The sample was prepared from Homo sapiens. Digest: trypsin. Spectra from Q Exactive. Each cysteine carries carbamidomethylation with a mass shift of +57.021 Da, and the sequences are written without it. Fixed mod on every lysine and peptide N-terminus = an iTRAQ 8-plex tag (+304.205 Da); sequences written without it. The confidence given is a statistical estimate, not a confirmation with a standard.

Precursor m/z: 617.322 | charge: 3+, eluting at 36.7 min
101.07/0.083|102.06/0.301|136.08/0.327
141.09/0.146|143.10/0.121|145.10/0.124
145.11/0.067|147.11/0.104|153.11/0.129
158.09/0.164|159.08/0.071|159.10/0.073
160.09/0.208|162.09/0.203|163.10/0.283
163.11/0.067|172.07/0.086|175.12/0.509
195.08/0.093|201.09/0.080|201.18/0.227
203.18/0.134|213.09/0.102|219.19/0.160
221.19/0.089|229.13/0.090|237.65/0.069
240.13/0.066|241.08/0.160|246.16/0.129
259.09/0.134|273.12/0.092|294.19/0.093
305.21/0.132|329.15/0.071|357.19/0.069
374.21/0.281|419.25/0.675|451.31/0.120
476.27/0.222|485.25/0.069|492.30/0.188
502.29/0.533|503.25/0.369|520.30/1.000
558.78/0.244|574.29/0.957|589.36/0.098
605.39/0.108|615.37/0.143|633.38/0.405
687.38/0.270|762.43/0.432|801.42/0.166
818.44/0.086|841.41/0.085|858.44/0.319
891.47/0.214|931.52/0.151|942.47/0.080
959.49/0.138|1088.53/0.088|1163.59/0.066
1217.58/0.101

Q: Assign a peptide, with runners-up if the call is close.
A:
- NTIEETGNLAEQAR (99%)

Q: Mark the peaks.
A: {"101.07": "immonium Q", "102.06": "immonium E", "158.09": "y1-NH3", "159.08": "internal TG", "172.07": "internal GN", "175.12": "y1", "201.09": "internal AE", "229.13": "y2-NH3", "241.08": "internal EE-H2O", "246.16": "y2", "259.09": "internal EE", "273.12": "internal TGN", "329.15": "internal AEQ", "357.19": "y3-NH3", "374.21": "y3", "419.25": "b1", "485.25": "y4-H2O", "492.30": "a2", "502.29": "b2-H2O", "503.25": "y4", "520.30": "b2", "574.29": "y5", "605.39": "a3", "615.37": "b3-H2O", "633.38": "b3", "687.38": "y6", "762.43": "b4", "801.42": "y7", "841.41": "y8-NH3", "858.44": "y8", "891.47": "b5", "942.47": "y9-NH3", "959.49": "y9", "1088.53": "y10", "1163.59": "b8", "1217.58": "y11"}